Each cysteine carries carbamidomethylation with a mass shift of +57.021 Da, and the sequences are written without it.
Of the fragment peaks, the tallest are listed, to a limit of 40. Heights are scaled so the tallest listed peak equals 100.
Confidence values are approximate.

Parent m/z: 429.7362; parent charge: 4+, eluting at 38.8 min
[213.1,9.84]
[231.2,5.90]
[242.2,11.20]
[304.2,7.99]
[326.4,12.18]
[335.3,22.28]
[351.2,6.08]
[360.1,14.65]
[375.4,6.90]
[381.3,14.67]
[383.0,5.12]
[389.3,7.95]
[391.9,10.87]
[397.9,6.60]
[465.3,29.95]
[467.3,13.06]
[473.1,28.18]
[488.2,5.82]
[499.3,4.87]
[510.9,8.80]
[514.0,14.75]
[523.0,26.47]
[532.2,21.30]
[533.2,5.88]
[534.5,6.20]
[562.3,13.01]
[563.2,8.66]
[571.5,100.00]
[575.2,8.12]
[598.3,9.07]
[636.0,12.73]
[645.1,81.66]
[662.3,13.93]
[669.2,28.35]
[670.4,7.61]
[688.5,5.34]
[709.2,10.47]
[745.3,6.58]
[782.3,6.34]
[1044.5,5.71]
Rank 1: DAIKFPDFIHTQKR
ID confidence: 99%
Modified residues: none | Chemical formula: C79H122N22O21 | Monoisotopic mass: 1714.9155 Da | Intensity explained: 72% | Residues whose order the peaks leave open: T11-R14
Peak labels: 532.2: y4+; 669.2: y5+; 335.3: y5++; 782.3: y6+; 391.9: y6++; 465.3: y7++; 1044.5: y8+; 523.0: y8++; 571.5: y9++; 381.3: y9+++; 645.1: y10++; 709.2: y11++; 473.1: y11+++; 510.9: y12+++; 534.5: y13+++; 575.2: b5+; 562.3: y9-H2O++; 636.0: y10-H2O++; 533.2: y4+ 13C; 670.4: y5+ 13C

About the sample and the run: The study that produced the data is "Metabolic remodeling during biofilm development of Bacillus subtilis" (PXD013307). Sampled organism(s): Bacillus subtilis subsp. subtilis NCIB 3610 = ATCC 6051 = DSM 10. Conditions of this sample: strain: NCIB 3610; material: pellicle biofilm cells; time: 28 h. Proteolysis: trypsin. The experiment used HCD for fragmentation. Fragment tolerance: 0.5 m/z.